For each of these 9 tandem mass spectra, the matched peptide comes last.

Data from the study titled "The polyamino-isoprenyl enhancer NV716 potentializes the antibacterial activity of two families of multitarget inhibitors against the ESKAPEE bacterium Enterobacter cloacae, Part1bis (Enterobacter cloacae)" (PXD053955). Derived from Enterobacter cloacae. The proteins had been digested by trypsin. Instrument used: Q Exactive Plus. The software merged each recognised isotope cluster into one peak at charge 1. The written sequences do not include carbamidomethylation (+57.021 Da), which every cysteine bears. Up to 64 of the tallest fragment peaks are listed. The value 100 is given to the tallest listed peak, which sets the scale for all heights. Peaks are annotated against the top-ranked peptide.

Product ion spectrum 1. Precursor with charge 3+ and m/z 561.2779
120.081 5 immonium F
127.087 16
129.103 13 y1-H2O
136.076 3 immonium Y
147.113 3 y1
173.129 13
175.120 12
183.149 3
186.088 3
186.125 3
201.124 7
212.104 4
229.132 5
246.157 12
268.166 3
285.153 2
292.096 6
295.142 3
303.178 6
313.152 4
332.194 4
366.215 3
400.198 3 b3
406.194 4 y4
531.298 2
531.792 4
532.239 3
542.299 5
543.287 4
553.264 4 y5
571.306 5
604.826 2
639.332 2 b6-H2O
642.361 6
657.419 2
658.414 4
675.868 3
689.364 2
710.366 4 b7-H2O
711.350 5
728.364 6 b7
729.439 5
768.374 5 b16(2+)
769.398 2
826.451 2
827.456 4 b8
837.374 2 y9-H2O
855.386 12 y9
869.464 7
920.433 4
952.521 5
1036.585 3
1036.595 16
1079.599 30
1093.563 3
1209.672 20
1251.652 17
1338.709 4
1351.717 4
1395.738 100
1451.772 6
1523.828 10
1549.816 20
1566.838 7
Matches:
1) YVHVGTAVSGGTFSGDK | 90%
Bonds covered: 6 of 16

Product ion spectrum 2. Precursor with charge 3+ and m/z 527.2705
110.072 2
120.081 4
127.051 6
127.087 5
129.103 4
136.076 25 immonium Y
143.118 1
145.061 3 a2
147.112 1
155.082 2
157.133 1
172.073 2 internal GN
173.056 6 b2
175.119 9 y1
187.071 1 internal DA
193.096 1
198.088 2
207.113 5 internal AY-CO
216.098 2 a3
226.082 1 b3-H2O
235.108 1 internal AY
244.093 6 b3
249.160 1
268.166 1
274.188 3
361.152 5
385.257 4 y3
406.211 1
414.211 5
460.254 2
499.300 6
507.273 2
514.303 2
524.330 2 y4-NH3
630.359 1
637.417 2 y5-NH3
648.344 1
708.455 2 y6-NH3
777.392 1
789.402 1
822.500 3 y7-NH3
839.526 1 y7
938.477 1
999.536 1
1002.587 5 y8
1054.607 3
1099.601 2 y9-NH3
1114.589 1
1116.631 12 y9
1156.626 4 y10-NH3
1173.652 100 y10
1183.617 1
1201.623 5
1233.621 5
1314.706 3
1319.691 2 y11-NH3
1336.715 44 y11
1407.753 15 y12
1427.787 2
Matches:
1) GDAYGNYNALRPLR | 99%
Bonds covered: 8 of 13

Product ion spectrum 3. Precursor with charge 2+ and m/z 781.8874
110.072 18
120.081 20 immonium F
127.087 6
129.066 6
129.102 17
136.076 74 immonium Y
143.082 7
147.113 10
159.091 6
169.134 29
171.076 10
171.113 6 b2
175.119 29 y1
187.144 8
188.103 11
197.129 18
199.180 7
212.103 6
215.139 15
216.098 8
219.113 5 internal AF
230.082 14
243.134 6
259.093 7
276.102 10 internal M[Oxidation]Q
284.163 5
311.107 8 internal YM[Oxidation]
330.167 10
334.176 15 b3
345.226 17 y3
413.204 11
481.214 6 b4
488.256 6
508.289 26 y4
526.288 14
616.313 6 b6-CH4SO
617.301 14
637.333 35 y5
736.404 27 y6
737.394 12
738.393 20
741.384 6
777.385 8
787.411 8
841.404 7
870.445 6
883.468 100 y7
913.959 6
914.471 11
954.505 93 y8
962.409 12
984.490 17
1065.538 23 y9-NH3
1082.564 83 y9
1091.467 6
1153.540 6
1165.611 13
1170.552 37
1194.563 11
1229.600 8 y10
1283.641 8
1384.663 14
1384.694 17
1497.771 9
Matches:
1) LGYM[Oxidation]QAFVEYGIR | 99%
Bonds covered: 10 of 12

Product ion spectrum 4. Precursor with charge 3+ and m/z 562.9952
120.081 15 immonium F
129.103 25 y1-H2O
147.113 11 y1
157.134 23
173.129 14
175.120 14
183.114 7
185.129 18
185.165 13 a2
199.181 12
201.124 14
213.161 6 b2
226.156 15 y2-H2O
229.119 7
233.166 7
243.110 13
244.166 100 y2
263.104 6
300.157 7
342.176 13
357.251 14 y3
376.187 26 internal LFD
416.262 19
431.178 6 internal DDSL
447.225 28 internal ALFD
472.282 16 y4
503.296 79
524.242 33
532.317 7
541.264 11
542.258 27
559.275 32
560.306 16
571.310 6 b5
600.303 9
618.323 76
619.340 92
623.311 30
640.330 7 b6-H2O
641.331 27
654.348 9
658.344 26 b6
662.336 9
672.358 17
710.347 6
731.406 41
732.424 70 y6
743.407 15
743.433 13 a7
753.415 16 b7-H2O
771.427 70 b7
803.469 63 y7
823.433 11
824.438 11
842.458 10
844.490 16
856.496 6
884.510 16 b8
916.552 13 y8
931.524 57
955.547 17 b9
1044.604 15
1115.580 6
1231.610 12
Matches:
1) VLKDDSLLALFDIPK | 99%
Bonds covered: 10 of 14

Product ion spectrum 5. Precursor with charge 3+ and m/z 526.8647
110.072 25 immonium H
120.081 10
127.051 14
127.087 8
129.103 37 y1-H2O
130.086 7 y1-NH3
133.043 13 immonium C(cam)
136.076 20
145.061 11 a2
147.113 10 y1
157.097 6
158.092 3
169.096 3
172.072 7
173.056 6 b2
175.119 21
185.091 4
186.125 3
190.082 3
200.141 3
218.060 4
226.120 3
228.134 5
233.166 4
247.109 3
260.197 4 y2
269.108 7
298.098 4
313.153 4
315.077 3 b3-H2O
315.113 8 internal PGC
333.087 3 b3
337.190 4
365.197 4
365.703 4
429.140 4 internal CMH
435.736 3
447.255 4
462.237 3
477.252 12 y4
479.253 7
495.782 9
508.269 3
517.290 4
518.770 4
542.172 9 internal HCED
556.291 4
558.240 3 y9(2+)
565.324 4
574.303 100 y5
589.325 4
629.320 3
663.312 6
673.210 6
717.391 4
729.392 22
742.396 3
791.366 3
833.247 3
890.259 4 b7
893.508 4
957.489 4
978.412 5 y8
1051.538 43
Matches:
1) DGCMHCEDPGCLK | 99%
Bonds covered: 9 of 12

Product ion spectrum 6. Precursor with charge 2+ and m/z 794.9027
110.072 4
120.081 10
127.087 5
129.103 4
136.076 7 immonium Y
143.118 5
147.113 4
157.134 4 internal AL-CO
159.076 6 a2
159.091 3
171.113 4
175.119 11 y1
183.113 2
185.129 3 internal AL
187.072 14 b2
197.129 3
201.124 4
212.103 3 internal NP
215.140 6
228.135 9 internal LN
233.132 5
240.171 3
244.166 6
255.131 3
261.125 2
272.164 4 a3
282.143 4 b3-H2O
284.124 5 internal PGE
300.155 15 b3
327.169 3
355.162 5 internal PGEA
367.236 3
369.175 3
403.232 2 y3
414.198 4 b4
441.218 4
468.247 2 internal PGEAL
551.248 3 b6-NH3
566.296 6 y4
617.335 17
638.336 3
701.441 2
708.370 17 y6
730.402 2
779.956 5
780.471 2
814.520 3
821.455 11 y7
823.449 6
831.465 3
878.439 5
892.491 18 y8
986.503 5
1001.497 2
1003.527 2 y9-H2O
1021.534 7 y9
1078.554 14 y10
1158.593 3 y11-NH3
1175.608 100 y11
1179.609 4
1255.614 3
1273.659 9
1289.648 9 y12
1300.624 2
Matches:
1) DALNPGEALAAYIDR | 99%
Bonds covered: 11 of 14

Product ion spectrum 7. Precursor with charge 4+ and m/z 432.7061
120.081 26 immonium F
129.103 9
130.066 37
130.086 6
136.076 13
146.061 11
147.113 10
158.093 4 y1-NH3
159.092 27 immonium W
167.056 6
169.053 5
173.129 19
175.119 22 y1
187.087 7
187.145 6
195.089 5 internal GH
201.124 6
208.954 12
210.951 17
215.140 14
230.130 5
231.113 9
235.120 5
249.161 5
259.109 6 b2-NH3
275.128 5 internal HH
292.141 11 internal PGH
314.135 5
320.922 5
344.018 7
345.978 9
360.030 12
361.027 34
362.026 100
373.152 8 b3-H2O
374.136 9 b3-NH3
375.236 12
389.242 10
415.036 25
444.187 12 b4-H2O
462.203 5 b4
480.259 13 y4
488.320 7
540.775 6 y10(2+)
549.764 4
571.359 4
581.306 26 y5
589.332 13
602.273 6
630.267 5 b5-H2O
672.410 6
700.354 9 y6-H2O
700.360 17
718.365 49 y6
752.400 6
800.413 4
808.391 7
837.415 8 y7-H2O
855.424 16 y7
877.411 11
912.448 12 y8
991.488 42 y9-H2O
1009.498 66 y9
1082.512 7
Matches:
1) QFDAWAPGHHTGTFR | 99%
Bonds covered: 9 of 14

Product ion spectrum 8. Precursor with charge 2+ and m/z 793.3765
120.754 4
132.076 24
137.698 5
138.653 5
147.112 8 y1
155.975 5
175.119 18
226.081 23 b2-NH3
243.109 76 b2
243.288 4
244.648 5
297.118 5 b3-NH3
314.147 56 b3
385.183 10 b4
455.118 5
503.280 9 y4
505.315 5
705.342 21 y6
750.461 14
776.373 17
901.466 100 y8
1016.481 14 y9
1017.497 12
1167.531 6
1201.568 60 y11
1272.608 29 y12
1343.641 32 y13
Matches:
1) NQAAGQDPVSDDLQK | 99%
Bonds covered: 8 of 14

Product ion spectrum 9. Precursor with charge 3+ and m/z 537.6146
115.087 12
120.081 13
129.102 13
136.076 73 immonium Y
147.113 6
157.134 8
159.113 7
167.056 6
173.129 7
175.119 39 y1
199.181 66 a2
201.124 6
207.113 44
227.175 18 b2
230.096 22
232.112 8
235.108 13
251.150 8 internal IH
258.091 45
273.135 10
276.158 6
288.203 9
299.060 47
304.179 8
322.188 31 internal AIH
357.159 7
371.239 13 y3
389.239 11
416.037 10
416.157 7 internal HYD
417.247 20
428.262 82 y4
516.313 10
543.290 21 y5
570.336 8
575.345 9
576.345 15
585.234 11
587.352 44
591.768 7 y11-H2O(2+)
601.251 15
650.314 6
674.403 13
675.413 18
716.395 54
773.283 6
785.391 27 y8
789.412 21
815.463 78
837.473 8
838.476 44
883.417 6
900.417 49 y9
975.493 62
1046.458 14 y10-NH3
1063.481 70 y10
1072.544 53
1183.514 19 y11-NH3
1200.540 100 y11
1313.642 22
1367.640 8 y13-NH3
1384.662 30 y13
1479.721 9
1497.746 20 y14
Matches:
1) LLAIHYDGANDGPVR | 99%
Bonds covered: 10 of 14